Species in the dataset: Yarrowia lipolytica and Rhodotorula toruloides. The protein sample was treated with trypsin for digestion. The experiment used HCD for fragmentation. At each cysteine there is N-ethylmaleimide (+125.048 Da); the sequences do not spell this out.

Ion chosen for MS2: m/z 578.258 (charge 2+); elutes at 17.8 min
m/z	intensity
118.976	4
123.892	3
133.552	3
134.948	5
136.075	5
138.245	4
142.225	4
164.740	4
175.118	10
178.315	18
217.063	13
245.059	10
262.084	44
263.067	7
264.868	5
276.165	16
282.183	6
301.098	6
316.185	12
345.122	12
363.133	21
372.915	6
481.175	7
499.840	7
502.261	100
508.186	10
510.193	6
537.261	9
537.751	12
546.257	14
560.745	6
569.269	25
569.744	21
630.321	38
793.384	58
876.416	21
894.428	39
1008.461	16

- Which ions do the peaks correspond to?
  y1 +R = 175.118, y2 +T = 276.165, y4 +PE = 502.261, y5 +Q = 630.321, y6 +Y = 793.384, y7 +T = 894.428, y8 +N = 1008.461, b2 +M[Oxidation]N = 262.084, b3 +T = 363.133, y7-H2O = 876.416, b2-NH3 = 245.059, b3-H2O = 345.122, b4-H2O = 508.186, parent-CH4SO++ = 546.257, parent-NH3++ = 569.744, imm Y = 136.075

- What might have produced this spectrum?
  M[Oxidation]NTYQPETR
Confidence in the match: firm

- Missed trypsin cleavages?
  It has none.